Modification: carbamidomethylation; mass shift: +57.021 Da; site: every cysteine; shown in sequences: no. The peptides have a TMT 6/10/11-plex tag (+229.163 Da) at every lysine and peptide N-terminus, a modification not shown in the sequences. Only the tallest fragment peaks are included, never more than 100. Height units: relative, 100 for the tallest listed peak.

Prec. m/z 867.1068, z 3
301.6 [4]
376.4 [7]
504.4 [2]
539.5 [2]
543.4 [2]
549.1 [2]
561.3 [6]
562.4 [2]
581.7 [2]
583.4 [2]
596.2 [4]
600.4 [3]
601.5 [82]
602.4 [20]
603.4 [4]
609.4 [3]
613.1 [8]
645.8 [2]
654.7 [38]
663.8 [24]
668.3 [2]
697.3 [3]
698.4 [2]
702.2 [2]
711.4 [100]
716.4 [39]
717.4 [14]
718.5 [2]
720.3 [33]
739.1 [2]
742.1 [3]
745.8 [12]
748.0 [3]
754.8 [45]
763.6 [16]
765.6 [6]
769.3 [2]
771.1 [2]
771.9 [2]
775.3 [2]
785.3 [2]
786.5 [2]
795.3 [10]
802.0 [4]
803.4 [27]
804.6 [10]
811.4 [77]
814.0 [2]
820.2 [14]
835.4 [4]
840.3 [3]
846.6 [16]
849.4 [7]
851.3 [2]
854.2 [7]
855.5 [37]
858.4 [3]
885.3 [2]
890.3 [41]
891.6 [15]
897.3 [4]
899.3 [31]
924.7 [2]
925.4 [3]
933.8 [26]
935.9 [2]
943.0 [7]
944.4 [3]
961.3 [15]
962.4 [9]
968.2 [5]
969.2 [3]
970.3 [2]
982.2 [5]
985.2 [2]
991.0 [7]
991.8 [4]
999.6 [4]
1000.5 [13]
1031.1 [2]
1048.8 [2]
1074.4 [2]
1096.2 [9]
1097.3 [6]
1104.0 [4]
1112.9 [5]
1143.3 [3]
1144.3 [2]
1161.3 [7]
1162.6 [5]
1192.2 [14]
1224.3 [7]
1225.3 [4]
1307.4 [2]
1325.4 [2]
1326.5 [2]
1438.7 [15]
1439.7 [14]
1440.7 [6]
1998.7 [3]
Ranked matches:
- SYECQAQQTISLASSDPQK (prob. 0.99)
Calculated mass: 2598.3001 Da | Precursor error: -0.6 ppm | From protein: Lysosome-associated membrane glycoprotein 5 (LAMP5, Q9UJQ1) | Location: 179-197 | Organism: Homo sapiens
Marked peaks: 601.5: y3, 716.4: y4, 803.4: y5, 890.3: y6, 961.3: y7, 1074.4: y8, 609.4: b3, 769.3: b4, 897.3: b5, 1096.2: b7, 1325.4: b9, 663.8: b9 2+, 1438.7: b10, 720.3: b10 2+, 763.6: b11 2+, 820.2: b12 2+, 855.5: b13 2+, 899.3: b14 2+, 944.4: y7-NH3, 654.7: b9-H2O 2+, 846.6: b13-H2O 2+, 933.8: b15-H2O 2+, 991.0: b16-H2O 2+, 602.4: y3 isotope, 717.4: y4 isotope, 962.4: y7 isotope, 1097.3: b7 isotope, 1326.5: b9 isotope, 1439.7: b10 isotope

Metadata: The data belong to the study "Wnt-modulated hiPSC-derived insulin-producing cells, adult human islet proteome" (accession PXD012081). Species sampled: Homo sapiens. Sample details: run type: fraction series; material: hiPSC-derived pancreatic endocrine cells and adult pancreatic islets (mixed in TMT pool); extract: basic pH reversed-phase peptide fraction. Enzyme: trypsin. For these measurements the instrument was Orbitrap Fusion and fragmentation was done by CID. Fragment tolerance: 0.5 m/z.